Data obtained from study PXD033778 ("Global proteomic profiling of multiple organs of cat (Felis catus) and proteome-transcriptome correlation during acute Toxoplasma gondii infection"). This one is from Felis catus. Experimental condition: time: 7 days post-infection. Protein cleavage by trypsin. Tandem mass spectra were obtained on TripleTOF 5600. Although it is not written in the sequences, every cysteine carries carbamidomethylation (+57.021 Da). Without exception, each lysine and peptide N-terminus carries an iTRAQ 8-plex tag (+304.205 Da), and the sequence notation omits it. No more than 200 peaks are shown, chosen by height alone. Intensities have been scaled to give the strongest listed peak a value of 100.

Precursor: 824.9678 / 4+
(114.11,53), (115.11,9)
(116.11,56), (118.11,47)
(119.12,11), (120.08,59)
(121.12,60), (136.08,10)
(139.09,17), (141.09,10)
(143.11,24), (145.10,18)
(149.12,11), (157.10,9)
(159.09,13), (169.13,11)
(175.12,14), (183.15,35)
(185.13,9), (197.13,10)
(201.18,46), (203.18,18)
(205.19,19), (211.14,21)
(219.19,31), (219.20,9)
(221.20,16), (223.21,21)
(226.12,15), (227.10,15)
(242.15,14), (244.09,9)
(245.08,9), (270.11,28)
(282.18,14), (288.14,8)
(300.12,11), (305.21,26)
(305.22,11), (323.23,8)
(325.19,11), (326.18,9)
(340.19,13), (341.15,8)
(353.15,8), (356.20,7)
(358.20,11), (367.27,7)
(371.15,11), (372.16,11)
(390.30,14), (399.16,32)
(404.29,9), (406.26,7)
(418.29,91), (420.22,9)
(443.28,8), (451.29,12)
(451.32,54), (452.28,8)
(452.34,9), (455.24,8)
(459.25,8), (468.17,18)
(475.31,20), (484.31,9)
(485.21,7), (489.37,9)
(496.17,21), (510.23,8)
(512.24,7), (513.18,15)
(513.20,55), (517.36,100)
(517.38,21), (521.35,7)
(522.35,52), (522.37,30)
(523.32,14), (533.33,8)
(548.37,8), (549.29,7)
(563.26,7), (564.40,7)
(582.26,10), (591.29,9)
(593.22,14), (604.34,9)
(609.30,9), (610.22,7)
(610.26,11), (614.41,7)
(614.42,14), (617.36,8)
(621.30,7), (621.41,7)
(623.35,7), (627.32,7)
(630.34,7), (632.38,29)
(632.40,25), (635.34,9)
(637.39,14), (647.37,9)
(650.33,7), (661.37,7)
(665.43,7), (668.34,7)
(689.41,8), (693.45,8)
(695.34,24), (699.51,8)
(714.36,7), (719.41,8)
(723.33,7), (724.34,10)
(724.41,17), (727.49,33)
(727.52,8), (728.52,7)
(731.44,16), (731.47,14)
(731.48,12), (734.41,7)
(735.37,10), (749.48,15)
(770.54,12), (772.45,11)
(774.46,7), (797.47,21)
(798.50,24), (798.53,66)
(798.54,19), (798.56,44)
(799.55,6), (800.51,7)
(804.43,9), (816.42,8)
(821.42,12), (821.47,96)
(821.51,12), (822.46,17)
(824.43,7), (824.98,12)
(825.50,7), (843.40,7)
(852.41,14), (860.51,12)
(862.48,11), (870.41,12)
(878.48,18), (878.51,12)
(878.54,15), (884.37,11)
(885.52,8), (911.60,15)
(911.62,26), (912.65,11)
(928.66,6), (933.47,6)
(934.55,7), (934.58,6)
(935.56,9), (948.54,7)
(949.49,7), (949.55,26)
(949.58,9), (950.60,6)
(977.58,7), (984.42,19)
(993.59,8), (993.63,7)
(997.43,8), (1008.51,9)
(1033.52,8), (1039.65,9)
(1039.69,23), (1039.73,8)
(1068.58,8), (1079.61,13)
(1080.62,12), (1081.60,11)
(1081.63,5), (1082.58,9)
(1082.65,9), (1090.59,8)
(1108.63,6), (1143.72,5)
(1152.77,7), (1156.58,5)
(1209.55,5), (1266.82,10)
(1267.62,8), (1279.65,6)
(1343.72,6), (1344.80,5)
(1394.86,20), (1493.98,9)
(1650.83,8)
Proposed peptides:
1. IVPIAIQLNQVPGDENPIFLPSDAK: 99%
Formula: C137[13C]14H246N36[15N]2O43
Mass error: -6.7 ppm
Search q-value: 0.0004
Protein match: Arachidonate 5-lipoxygenase (ALOX5, A0ABI7WXA6)
Residues: 421-445
Precursor neutral mass: 3295.842 Da
Order not shown by the fragments: V11-I18
Annotation: 517.36 [b2+]; 821.47 [y5+]; 418.29 [b1+]; 116.11 [reporter ion]; 451.32 [y1+]; 114.11 [reporter ion]; 522.35 [y2+]; 118.11 [reporter ion]; 727.49 [b4+]; 270.11 [int. PGD]; 305.21 [tag ion]; 911.62 [b6+]; 1039.69 [b7+]; 1394.86 [b10+]; 798.54 [b5+]; 724.41 [y4+]; 282.18 [int. PIA]; 523.32 [int. PIAIQ]; 390.30 [a1+]; 614.42 [b3+]; 637.39 [y3+]; 770.54 [a5+]; 300.12 [int. PSD]; 119.12 [reporter ion]; 1081.60 [y7+]; 325.19 [int. QVP]; 1266.82 [b9+]; 804.43 [y5-NH3+]; 489.37 [a2+]; 115.11 [reporter ion]; 816.42 [y12-H2O++]; 934.55 [y6+]; 1152.77 [b8+]; 799.55 [b5+ M+1]